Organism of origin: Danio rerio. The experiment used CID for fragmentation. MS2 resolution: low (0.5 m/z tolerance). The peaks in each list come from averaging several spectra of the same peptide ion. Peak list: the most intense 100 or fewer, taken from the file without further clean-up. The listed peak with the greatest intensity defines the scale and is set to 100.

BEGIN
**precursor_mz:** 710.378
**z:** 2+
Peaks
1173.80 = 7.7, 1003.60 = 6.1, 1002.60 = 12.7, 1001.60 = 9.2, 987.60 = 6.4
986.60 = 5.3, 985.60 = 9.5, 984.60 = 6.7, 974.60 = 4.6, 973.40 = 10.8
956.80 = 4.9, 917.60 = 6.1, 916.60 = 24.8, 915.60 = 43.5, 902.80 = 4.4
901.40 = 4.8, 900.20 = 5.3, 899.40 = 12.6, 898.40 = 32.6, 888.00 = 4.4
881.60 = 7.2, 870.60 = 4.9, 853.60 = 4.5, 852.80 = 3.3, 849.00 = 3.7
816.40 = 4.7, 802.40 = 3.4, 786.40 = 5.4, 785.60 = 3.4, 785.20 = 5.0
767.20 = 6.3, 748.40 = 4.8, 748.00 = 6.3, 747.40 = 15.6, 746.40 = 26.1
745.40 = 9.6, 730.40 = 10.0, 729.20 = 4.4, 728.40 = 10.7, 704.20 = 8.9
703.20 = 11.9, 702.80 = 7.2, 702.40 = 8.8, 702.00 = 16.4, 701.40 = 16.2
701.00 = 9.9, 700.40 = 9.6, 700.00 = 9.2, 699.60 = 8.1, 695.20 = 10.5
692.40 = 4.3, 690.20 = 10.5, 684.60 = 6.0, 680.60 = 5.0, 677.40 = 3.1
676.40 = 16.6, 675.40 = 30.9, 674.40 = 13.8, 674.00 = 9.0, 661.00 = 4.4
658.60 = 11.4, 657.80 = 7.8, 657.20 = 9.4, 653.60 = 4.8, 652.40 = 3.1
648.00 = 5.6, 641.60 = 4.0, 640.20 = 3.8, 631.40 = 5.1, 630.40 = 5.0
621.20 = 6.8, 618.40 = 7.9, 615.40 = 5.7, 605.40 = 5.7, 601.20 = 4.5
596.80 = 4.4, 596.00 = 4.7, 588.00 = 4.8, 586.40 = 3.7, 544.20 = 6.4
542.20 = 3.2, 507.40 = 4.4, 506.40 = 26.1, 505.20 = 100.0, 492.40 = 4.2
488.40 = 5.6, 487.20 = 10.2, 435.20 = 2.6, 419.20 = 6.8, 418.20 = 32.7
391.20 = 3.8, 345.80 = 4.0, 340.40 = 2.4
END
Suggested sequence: VFAENIAGISPSSK (confidence 0.99)
Assignments:
* 505.20 = y5
* 915.60 = b9
* 418.20 = y4
* 898.40 = b9-NH3
* 675.40 = y7
* 506.40 = y5 iso1
* 746.40 = y8
* 916.60 = b9 iso1
* 676.40 = y7 iso1
* 701.40 = parent-H2O^2
* 747.40 = y8 iso1
* 674.40 = b6
* 1002.60 = b10
* 899.40 = b9-NH3 iso1
* 973.40 = y10
* 728.40 = b7-NH3 or y8-H2O
* 487.20 = y5-H2O or y10^2
* 745.40 = b7
* 985.60 = b10-NH3
* 657.20 = b6-NH3
* 618.40 = y6
* 984.60 = b10-H2O
* 544.20 = b5-NH3
* 1003.60 = b10 iso1
* 986.60 = b10-NH3 iso1
* 802.40 = b8